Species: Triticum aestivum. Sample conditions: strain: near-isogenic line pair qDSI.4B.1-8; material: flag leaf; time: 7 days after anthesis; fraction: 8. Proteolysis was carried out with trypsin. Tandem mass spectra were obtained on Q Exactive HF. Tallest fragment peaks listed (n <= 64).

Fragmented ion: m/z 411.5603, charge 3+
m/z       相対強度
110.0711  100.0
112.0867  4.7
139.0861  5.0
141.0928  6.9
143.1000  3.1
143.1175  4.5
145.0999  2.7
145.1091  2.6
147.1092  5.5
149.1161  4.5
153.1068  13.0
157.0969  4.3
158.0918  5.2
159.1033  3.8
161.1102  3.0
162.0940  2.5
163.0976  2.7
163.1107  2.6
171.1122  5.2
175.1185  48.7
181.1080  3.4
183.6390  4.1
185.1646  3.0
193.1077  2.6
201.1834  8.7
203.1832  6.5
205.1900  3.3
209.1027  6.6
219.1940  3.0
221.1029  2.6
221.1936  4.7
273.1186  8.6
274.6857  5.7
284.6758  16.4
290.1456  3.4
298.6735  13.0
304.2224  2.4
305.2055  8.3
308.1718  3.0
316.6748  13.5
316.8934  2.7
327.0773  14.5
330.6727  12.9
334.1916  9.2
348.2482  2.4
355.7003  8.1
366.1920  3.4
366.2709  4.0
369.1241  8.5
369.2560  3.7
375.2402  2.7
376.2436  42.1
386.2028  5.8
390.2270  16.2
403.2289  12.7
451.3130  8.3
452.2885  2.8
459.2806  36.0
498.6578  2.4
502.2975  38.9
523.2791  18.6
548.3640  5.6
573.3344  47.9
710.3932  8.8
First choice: (itraq8)-AM(ox)HAVIDR, probability 98%
Formula: C45[13C]7H89N16[15N]O15S
Intensity explained: 55%
Bonds covered: 6 of 7
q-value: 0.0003
Residues whose order the peaks leave open: A1-M2
Peak identities: 110.0711 imm H, 112.0867 imm R-NH3, 143.1175 internal AV-CO, 158.0918 y(1)-NH3+, 171.1122 internal AV, 175.1185 y(1)+, 181.1080 internal HA-CO, 209.1027 internal HA, 273.1186 y(2)-NH3+, 290.1456 y(2)+, 308.1718 internal HAV, 330.6727 b(3)++, 355.7003 y(6)++, 366.1920 b(4)++, 386.2028 y(3)-NH3+, 390.2270 precursor-CH4SO+++, 403.2289 y(3)+, 502.2975 y(4)+, 523.2791 b(2)+, 573.3344 y(5)+, 710.3932 y(6)+